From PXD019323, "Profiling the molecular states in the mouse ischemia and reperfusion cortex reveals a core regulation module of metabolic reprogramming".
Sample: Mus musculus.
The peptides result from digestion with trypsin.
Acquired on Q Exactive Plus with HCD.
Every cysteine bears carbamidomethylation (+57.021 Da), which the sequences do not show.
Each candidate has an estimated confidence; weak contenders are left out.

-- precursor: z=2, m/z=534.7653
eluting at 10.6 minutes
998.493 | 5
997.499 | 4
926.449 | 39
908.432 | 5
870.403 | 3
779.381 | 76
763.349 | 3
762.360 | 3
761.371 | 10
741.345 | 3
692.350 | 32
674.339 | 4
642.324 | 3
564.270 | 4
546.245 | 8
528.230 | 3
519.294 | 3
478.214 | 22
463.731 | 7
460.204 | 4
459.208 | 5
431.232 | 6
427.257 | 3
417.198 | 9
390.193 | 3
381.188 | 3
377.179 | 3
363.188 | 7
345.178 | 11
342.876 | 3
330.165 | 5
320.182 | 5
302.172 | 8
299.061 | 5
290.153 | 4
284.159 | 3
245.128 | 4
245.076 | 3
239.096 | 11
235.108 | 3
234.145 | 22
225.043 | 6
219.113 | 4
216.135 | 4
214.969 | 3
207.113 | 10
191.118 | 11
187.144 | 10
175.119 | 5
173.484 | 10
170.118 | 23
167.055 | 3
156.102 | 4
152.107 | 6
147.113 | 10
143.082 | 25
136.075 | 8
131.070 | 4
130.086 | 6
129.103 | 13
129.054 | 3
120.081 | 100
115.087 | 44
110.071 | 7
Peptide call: AAFSK[hydroxyisobutyryl]DESK (90%)
Modifications: hydroxyisobutyrylation on K5
Chemical formula: C46H73N11O18
Explained intensity: 79%
Backbone bonds with an ion: 8 of 8
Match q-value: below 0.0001
Protein match: Neural cell adhesion molecule 1 (Ncam1, P13595)
Residues: 767-775
Identified fragments: a2 115.087 | immonium F 120.081 | y1-H2O 129.103 | y1-NH3 130.086 | b2 143.082 | y1 147.113 | AF-CO internal 191.118 | FS-CO internal 207.113 | y2-H2O 216.135 | AF internal 219.113 | y2 234.145 | FS internal 235.108 | DE internal 245.076 | SK[hydroxyisobutyryl]-H2O internal 284.159 | b3 290.153 | SK[hydroxyisobutyryl] internal 302.172 | K[hydroxyisobutyryl]D internal 330.165 | y3-H2O 345.178 | y3 363.188 | b4 377.179 | y6-H2O 2+ 381.188 | y6 2+ 390.193 | SK[hydroxyisobutyryl]D internal 417.198 | K[hydroxyisobutyryl]DE internal 459.208 | y4-H2O 460.204 | y7 2+ 463.731 | y4 478.214 | SK[hydroxyisobutyryl]DE internal 546.245 | FSK[hydroxyisobutyryl]D internal 564.270 | y5-H2O 674.339 | y5 692.350 | y6-H2O 761.371 | y6-NH3 762.360 | y6 779.381 | y7-H2O 908.432 | y7 926.449 | y8 997.499 | y8 M+1 998.493